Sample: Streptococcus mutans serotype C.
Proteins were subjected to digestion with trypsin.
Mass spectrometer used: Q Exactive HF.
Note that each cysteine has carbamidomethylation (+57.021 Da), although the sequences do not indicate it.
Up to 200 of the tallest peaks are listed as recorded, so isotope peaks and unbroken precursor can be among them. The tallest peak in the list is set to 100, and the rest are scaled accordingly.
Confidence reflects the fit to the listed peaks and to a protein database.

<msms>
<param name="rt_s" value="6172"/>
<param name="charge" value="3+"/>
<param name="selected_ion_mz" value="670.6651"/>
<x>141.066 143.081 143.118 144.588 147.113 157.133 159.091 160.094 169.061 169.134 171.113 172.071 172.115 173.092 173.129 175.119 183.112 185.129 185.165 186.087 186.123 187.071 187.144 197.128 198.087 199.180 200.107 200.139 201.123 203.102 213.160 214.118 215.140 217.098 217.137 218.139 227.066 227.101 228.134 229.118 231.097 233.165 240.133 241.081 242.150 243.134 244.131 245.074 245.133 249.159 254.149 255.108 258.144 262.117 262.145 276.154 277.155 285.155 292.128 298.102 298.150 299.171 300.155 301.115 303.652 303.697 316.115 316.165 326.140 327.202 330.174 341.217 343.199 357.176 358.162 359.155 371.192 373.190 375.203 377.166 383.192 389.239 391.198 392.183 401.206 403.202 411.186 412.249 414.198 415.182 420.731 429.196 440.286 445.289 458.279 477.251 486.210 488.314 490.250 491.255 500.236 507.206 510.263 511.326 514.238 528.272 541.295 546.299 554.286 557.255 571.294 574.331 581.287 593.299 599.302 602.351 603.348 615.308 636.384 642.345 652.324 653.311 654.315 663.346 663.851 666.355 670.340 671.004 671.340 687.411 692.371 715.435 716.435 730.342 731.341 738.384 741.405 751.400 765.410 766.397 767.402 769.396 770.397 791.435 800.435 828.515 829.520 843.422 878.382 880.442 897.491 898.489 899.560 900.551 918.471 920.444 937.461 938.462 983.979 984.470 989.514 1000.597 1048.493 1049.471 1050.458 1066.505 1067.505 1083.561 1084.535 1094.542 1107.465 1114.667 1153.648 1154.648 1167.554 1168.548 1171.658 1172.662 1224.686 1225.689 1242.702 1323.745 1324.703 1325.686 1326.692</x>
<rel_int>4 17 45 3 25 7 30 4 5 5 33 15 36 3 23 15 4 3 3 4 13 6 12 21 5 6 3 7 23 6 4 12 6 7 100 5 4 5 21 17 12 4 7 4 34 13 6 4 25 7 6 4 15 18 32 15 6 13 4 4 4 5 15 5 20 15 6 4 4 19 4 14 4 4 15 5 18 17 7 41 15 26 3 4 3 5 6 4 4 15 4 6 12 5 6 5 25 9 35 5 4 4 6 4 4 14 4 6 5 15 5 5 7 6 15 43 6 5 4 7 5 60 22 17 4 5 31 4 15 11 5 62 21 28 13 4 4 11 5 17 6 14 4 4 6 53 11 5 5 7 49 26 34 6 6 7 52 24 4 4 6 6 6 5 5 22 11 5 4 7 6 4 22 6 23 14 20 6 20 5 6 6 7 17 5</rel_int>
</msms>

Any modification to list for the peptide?
Nope.

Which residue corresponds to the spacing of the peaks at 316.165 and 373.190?
gap=57.025; residue=glycine (G); residue mass=57.021

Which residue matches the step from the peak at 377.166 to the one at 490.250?
The spacing comes out at 113.084. That corresponds to leucine or isoleucine (L/I), residue mass 113.084.

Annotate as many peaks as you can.
147.11 is y1; 377.17 is y3; 490.25 is y4; 653.31 is y5; 766.40 is y6; 880.44 is y7; 937.46 is y8; 1066.51 is y9; 1167.55 is y10; 245.13 is b2; 316.17 is b3; 373.19 is b4; 730.34 is b7; 843.42 is b8; 244.13 is y2-H2O; 359.16 is y3-H2O; 920.44 is y8-NH3; 1048.49 is y9-H2O; 1049.47 is y9-NH3; 217.14 is a2; 242.15 is internal IAG; 285.16 is internal GNL; 300.16 is internal GLE; 301.12 is internal EGN; 358.16 is internal LED; 371.19 is internal AGLE; 391.20 is internal NLY; 392.18 is internal YID; 401.21 is internal ITEG; 414.20 is internal EGNL; 415.18 is internal GLED; 507.21 is internal YIDD; 218.14 is a2 M+1; 491.26 is y4 M+1; 654.32 is y5 M+1; 731.34 is b7 M+1; 767.40 is y6 M+1; 938.46 is y8 M+1; 1067.51 is y9 M+1; 1168.55 is y10 M+1

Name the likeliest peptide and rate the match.
1. MIAGLEDITEGNLYIDDK (confident, 99%)

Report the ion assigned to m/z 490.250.
For m/z 490.250, the assignment is y4: the last 4 residues (IDDK), charge 1+.

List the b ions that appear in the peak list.
b2, b3, b4, b7 and b8.